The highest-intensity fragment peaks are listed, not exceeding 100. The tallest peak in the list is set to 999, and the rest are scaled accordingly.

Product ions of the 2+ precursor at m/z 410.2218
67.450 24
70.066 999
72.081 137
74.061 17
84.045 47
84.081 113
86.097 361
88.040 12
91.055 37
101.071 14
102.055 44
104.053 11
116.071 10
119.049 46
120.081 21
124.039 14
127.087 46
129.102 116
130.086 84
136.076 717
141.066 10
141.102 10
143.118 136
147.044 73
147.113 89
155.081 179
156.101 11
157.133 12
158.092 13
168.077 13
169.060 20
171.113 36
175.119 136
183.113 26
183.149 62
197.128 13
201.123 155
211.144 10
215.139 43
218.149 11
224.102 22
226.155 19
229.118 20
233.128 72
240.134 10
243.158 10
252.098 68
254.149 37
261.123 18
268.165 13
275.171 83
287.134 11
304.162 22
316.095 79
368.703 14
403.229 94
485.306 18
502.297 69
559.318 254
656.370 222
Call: YPGVVER
Posterior probability: 0.99
Monoisotopic mass: 818.4287 Da | Mass error: +0.5 ppm | Explained intensity: 65% | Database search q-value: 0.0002 | Protein: DNA-directed RNA polymerase subunit beta (rpoB, A0A0B6AKT8) | Protein positions: 678-684 | Organism: Priestia megaterium | Residues whose order the peaks leave open: none
Peak labels:
70.066: immonium P
72.081: immonium V
84.045: immonium E-H2O
102.055: immonium E
127.087: int. PG-CO
136.076: immonium Y
155.081: int. PG
158.092: y(1)-NH3
175.119: y(1)
201.123: int. VE-CO
229.118: int. VE
233.128: a(2)
254.149: int. PGV
261.123: b(2)
287.134: y(2)-NH3
304.162: y(2)
403.229: y(3)
502.297: y(4)
559.318: y(5)
656.370: y(6)

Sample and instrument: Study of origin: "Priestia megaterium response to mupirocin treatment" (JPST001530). The sample was taken from Priestia megaterium NBRC 15308 = ATCC 14581. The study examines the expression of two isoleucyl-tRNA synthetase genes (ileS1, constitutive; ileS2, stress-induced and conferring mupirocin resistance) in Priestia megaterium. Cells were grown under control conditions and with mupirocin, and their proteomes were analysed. The sample: strain: NBRC 15308 (ATCC 14581). Cleaved with trypsin. The instrument used was Q Exactive.